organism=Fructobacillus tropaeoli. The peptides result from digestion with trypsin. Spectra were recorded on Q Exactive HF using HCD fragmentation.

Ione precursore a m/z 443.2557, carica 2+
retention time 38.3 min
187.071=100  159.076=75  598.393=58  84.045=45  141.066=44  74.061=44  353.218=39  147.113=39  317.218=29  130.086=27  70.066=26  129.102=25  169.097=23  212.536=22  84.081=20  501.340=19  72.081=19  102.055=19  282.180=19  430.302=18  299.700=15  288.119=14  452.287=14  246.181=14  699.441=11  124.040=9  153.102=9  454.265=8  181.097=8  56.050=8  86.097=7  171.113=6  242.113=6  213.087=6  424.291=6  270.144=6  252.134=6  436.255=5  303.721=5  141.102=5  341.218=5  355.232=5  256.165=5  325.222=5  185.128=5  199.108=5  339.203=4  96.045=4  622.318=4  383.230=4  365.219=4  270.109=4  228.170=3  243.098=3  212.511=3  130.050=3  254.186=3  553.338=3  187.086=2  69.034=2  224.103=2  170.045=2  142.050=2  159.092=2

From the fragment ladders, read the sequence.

Neutral precursor mass: 884.497 Da, from m/z 443.2557 at charge 2+.

The y-ion series, read from the C-terminus, with a start of 19.018 (water plus a proton):
y1 147.113: +128.095 = K
y2 246.181: +99.068 = V
y3 317.218: +71.037 = A
y4 430.302: +113.084 = L/I
y5 501.340: +71.038 = A
y6 598.393: +97.053 = P
y7 699.441: +101.048 = T
Beyond the last y ion, up to the whole peptide (MH+): 186.06 = a gap that could be W, or A + D, or E + G

b series, read from the N-terminus, starting from a proton (1.007):
b ion 187.071: +186.064 = a gap that could be W, or A + D, or E + G
b ion 288.119: +101.048 = T

The steps fix [186.064]TPALAVK, where a mass stands for residues that they leave open. Each L may be isoleucine.

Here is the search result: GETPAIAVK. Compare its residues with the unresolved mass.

186.064: GE, 186.064 by calculation
The whole peptide comes to 884.497 Da, against 884.497 measured.

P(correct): 0.99
Annotation:
- y1, 147.113
- y2, 246.181
- y3, 317.218
- y4, 430.302
- y5, 501.340
- y6, 598.393
- y6²⁺, 299.700
- y7, 699.441
- b2, 187.071
- b3, 288.119
- y1-H2O, 129.102
- y1-NH3, 130.086
- y2-H2O, 228.170
- y7-H2O²⁺, 341.218
- b3-H2O, 270.109
- b7-H2O, 622.318
- a2, 159.076
- internal PA-CO, 141.102
- internal PA, 169.097
- internal AV, 171.113
- internal TP-H2O, 181.097
- internal AI, 185.128
- internal TP, 199.108
- internal TPA-H2O, 252.134
- internal AIA, 256.165
- internal TPA, 270.144
- internal PAI, 282.180
- internal PAIA, 353.218
- internal AIAV, 355.232
- internal TPAI, 383.230
- internal PAIAV, 452.287
- imm. P, 70.066
- imm. V, 72.081
- imm. T, 74.061
- imm. E-H2O, 84.045
- imm. K-NH3, 84.081
- imm. L/I, 86.097
- imm. E, 102.055